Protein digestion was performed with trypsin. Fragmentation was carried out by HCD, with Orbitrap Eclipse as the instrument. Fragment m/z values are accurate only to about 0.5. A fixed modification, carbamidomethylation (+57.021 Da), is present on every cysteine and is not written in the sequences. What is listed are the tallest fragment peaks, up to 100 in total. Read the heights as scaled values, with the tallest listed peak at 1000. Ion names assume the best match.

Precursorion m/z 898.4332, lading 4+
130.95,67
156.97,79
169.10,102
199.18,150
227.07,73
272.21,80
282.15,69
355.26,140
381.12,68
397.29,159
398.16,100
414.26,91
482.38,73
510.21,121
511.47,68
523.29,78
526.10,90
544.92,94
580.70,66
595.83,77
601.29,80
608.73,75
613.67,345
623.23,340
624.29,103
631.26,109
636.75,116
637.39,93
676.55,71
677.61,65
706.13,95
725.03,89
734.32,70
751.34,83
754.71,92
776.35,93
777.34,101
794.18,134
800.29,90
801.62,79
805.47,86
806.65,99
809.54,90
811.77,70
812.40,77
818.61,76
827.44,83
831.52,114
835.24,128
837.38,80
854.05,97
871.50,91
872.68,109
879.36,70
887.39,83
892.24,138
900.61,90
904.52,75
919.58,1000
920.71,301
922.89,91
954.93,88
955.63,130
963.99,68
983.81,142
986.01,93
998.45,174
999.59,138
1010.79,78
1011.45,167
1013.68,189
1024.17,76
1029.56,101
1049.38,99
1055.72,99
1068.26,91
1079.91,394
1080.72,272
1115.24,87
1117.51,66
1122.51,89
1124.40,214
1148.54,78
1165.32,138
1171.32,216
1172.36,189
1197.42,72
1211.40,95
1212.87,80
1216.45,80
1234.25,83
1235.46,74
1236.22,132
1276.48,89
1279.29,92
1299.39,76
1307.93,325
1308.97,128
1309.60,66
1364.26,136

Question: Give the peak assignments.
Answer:
414.26,y4
272.21,y5^2 +E
777.34,y7 +FS
1011.45,y9 +PH
806.65,y15^2
919.58,y17^2 +PE
613.67,y17^3
954.93,y18^2 +A
998.45,y19^2 +S
1171.32,y22^2 +DDD
1279.29,y24^2 +SE
1307.93,y25^2 +G
1364.26,y26^2 +L
986.01,y28^3 +DL
1079.91,y31^3 +PAL
1122.51,y32^3 +Q
227.07,b2 +IL
355.26,b3 +Q
523.29,b5 +PA
751.34,b7 +LD
397.29,y4-17
734.32,b7-17
199.18,a2

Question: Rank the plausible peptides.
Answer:
1. ILQPALDLLGSEDDDSAPETTGHGFPHFSEAPAR	99%

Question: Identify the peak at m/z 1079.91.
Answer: m/z 1079.91, ion y31^3, the last 31 residues (PALDLLGSEDDDSAPETTGHGFPHFSEAPAR), charge 3+.

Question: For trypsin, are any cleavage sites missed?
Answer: Zero missed sites.

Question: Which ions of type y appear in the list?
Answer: y4, y5, y7, y9, y15, y17, y18, y19, y22, y24, y25, y26, y28, y31 and y32.